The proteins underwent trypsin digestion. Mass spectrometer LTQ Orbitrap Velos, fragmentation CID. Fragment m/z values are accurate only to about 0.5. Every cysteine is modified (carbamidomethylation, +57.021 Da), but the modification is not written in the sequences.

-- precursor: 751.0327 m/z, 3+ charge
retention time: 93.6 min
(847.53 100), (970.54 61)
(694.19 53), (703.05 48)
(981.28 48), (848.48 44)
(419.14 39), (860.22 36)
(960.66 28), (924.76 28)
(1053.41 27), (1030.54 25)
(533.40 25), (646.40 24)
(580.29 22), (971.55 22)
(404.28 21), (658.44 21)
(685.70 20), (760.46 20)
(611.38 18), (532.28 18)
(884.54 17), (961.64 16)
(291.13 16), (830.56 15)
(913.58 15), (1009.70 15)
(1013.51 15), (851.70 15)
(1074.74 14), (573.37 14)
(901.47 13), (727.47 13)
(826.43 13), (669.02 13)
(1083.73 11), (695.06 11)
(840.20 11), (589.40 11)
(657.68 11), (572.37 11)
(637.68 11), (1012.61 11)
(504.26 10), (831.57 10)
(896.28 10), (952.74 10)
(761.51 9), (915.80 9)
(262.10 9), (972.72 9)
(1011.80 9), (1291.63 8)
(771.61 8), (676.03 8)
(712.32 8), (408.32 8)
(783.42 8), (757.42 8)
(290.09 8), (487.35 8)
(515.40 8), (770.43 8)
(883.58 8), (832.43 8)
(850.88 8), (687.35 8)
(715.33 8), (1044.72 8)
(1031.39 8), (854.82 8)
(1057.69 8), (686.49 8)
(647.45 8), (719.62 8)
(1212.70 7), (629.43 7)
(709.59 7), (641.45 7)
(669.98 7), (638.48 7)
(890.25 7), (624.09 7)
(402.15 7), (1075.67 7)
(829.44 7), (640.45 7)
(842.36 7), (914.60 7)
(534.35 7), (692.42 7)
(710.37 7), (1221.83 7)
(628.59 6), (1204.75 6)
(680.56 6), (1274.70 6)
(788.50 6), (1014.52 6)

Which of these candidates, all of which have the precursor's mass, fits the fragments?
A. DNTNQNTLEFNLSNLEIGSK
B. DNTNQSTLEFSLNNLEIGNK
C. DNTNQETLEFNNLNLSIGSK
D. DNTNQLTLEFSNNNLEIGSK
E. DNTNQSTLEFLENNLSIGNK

A
Tally of matched b and y ions: 19 for A, 7 for B, 7 for C, 14 for D and 5 for E.

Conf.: 99%
Fragment ions: 291.13 (y3), 404.28 (y4), 533.40 (y5), 534.35 (y5 13C), 573.37 (b5), 580.29 (b10-H2O(2+)), 589.40 (b10(2+)), 611.38 (y11(2+)), 629.43 (y6-NH3), 646.40 (y6), 647.45 (y6 13C), 676.03 (y12(2+)), 687.35 (b6), 694.19 (b12-H2O(2+)), 703.05 (b12(2+)), 760.46 (y7), 761.51 (y7 13C), 770.43 (b7-H2O), 788.50 (b7), 829.44 (y8-H2O), 840.20 (y15(2+)), 847.53 (y8), 848.48 (y8 13C), 860.22 (b15(2+)), 901.47 (b8), 924.76 (b16(2+)), 960.66 (y9), 961.64 (y9 13C), 981.28 (b17(2+)), 1009.70 (b18(2+)), 1011.80 (y18(2+)), 1013.51 (b9-NH3), 1014.52 (b9-NH3 13C), 1030.54 (b9), 1031.39 (b9 13C), 1074.74 (y10), 1075.67 (y10 13C), 1221.83 (y11), 1291.63 (b11)